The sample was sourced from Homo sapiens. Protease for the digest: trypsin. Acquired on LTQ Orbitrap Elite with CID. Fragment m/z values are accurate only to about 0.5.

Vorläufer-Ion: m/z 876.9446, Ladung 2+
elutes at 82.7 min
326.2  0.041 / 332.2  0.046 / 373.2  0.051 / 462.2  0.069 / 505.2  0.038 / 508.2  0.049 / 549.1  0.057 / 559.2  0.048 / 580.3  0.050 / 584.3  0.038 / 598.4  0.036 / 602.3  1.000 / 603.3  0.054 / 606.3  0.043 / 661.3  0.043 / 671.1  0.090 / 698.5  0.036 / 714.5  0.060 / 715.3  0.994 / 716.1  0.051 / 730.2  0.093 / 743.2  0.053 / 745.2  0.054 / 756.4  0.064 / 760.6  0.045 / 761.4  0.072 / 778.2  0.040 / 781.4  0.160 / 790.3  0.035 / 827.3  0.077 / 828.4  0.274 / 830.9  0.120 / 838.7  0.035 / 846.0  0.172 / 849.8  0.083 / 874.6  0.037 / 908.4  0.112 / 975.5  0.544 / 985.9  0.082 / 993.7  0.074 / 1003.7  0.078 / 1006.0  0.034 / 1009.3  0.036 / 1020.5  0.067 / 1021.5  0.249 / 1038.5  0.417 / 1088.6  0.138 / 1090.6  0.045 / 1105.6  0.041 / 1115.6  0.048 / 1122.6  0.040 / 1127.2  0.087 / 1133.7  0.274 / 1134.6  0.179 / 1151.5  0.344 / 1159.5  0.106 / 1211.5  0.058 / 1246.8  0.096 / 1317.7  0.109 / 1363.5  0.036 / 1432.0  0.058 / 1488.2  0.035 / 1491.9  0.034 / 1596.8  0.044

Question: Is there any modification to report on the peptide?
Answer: Modifications to report: none.

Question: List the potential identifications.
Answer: YTGNASALFILPDQDK 0.99

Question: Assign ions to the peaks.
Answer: 505.2 -> y4 | 602.3 -> y5 | 715.3 -> y6 | 828.4 -> y7 | 975.5 -> y8 | 1088.6 -> y9 | 1159.5 -> y10 | 580.3 -> y10^2 | 1246.8 -> y11 | 1317.7 -> y12 | 778.2 -> b8 | 1038.5 -> b10 | 1151.5 -> b11 | 373.2 -> y3-NH3 | 584.3 -> y5-H2O | 761.4 -> b8-NH3 | 908.4 -> b9-NH3 | 1020.5 -> b10-H2O | 1021.5 -> b10-NH3 | 1133.7 -> b11-H2O | 603.3 -> y5 isotope | 716.1 -> y6 isotope

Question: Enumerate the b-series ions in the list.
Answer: b8, b10 and b11.